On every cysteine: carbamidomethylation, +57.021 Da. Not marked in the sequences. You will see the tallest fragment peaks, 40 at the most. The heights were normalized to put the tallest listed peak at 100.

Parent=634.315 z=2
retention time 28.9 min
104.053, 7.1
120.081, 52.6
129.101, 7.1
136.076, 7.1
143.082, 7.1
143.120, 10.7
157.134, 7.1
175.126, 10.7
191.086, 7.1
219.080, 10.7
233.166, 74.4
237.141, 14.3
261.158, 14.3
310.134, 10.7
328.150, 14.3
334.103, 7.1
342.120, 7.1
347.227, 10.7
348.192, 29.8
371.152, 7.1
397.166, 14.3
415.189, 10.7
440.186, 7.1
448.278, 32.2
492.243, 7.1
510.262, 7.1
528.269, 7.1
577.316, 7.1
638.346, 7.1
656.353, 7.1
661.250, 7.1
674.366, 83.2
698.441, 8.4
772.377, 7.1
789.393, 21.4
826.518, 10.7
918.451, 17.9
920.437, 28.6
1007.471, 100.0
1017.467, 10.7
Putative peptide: LFSMDPETSIK (0.99)
Modified residues: none | Theoretical neutral mass: 1266.6166 Da | Share of listed intensity explained: 73% | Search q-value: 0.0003 | Source protein: UDP-glucose 4,6-dehydratase (LOC101509994, A0A1S2XGE6) | Taxon: Cicer arietinum
Fragment annotation: y3 347.227; y4 448.278; y5 577.316; y6 674.366; y7 789.393; y8 920.437; y9 1007.471; b2 261.158; b3 348.192; y1-H2O 129.101; y6-H2O 656.353; y7-NH3 772.377; a2 233.166; internal SM-CO 191.086; internal SM 219.080; internal PET 328.150; internal SMD 334.103; imm. M 104.053; imm. F 120.081

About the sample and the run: The analysed material came from Cicer arietinum. Phosphoproteome study of chickpea seeds across three sequential developmental phases (nutrient synthesis, accumulation and utilization), spanning the photoheterotrophic developing seed to mature and germinating seeds. TiO2-enriched phosphopeptides from each phase were analysed in triplicate. Protease: trypsin. MS instrument: TripleTOF 6600.